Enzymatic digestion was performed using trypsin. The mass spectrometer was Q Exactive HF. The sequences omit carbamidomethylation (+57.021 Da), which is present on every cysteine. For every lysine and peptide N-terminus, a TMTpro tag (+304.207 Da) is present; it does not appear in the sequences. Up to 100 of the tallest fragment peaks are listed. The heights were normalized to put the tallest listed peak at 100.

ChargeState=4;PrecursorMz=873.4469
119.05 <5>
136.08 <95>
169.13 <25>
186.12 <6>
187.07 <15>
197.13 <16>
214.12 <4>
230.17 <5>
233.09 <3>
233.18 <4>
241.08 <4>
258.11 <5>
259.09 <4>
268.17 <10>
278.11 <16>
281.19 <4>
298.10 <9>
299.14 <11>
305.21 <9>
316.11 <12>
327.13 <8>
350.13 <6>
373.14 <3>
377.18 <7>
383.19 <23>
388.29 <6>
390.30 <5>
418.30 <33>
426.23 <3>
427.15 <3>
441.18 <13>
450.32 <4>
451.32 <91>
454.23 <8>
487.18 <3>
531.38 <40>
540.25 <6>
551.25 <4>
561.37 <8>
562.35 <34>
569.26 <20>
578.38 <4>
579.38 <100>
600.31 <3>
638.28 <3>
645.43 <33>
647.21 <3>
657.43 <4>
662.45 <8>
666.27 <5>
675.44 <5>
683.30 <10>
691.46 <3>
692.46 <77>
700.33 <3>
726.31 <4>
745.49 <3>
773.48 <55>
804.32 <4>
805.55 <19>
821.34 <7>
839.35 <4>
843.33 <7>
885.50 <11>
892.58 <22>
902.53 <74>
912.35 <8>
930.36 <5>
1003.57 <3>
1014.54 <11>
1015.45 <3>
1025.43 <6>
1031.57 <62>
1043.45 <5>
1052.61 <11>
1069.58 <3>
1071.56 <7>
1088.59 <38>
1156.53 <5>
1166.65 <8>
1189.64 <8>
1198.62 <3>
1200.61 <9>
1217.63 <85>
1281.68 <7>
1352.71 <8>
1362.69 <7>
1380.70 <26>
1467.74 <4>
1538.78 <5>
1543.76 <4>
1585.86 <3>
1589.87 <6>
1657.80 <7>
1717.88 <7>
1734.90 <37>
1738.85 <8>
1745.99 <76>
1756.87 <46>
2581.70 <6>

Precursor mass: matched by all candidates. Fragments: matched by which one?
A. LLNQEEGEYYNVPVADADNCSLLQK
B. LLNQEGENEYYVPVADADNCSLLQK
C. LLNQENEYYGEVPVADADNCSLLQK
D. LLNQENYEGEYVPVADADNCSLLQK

Chosen: A (LLNQEEGEYYNVPVADADNCSLLQK). b and y ion matches: 24 for A, 20 for B, 19 for C and 19 for D.

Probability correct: 0.99
Fragment matches:
- Imm-Y, 136.08
- internal-VP-CO, 169.13
- internal-NV-CO, 186.12
- internal-EG, 187.07
- internal-VP, 197.13
- internal-NV, 214.12
- internal-EE-H2O, 241.08
- internal-QE, 258.11
- internal-EE, 259.09
- internal-PVA, 268.17
- internal-YN, 278.11
- internal-EEG-H2O, 298.10
- internal-YY-CO, 299.14
- whole tag, 305.21
- internal-EEG, 316.11
- internal-YY, 327.13
- internal-GEY, 350.13
- internal-ADAD, 373.14
- internal-YNV, 377.18
- internal-PVAD, 383.19
- a1, 390.30
- b1, 418.30
- internal-YYN, 441.18
- y1, 451.32
- internal-PVADA, 454.23
- b2, 531.38
- internal-YYNV, 540.25
- y2-H2O, 561.37
- y2-NH3, 562.35
- internal-PVADAD, 569.26
- y2, 579.38
- b3, 645.43
- y3-NH3, 675.44
- y3, 692.46
- a4, 745.49
- b4, 773.48
- y4, 805.55
- b5-NH3, 885.50
- y5, 892.58
- b5, 902.53
- a6, 1003.57
- b6-NH3, 1014.54
- b6, 1031.57
- y6, 1052.61
- b7-NH3, 1071.56
- b7, 1088.59
- y7, 1166.65
- a8, 1189.64
- b8-NH3, 1200.61
- b8, 1217.63
- y8, 1281.68
- y9, 1352.71
- b9-H2O, 1362.69
- b9, 1380.70
- y10, 1467.74
- y11, 1538.78
- b10, 1543.76
- b11, 1657.80
- y13-NH3, 1717.88
- y13, 1734.90
- b12-H2O, 1738.85
- b12, 1756.87